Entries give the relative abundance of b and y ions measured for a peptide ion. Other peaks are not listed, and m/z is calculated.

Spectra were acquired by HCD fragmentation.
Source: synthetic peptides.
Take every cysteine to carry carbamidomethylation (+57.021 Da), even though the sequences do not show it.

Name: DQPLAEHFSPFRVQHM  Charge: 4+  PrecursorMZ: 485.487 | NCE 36
150.058 -- 37 <y1>
244.093 -- 91 <b2>
287.117 -- 42 <y2>
415.176 -- 4 <y3>
429.213 -- 19 <y10+++>
457.737 -- 22 <y7++>
472.228 -- 7 <y11+++>
495.907 -- 43 <y12+++>
501.253 -- 22 <y8++>
514.244 -- 4 <y4>
533.601 -- 46 <y13+++>
565.952 -- 100 <y14+++>
574.787 -- 27 <y9++>
597.297 -- 2 <b15+++>
643.317 -- 38 <y10++>
670.345 -- 4 <y5>
707.838 -- 15 <y11++>
743.356 -- 50 <y12++>
799.898 -- 24 <y13++>
817.414 -- 3 <y6>
914.466 -- 24 <y7>
1001.499 -- 24 <y8>
1148.567 -- 13 <y9>

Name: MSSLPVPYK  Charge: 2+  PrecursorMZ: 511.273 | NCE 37
147.113 -- 12 <y1>
219.080 -- 9 <b2>
302.179 -- 4 <y5++>
306.112 -- 5 <b3>
310.176 -- 14 <y2>
407.229 -- 100 <y3>
506.297 -- 5 <y4>
603.350 -- 25 <y5>
716.434 -- 4 <y6>
803.466 -- 8 <y7>
890.498 -- 12 <y8>

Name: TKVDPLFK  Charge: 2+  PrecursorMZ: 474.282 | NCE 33
147.113 -- 16 <y1>
230.150 -- 22 <b2>
294.181 -- 41 <y2>
329.218 -- 9 <b3>
407.265 -- 6 <y3>
423.758 -- 12 <y7++>
444.245 -- 13 <b4>
504.318 -- 100 <y4>
541.298 -- 3 <b5>
619.345 -- 16 <y5>
654.382 -- 6 <b6>
718.413 -- 50 <y6>
801.451 -- 2 <b7>
846.508 -- 3 <y7>

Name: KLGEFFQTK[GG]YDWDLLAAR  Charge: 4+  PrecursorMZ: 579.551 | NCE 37
175.119 -- 33 <y1>
215.642 -- 4 <y4++>
242.186 -- 3 <b2>
246.156 -- 16 <y2>
272.184 -- 1 <y5++>
299.208 -- 2 <b3>
317.193 -- 99 <y3>
428.250 -- 9 <b4>
430.277 -- 100 <y4>
489.253 -- 1 <y11+++>
543.361 -- 47 <y5>
575.319 -- 28 <b5>
658.388 -- 24 <y6>
722.387 -- 17 <b6>
736.364 -- 2 <b11++>
844.468 -- 9 <y7>
850.446 -- 9 <b7>
886.918 -- 2 <b13++>
951.493 -- 9 <b8>
959.495 -- 9 <y8>
1122.558 -- 13 <y9>
1193.631 -- 2 <b9>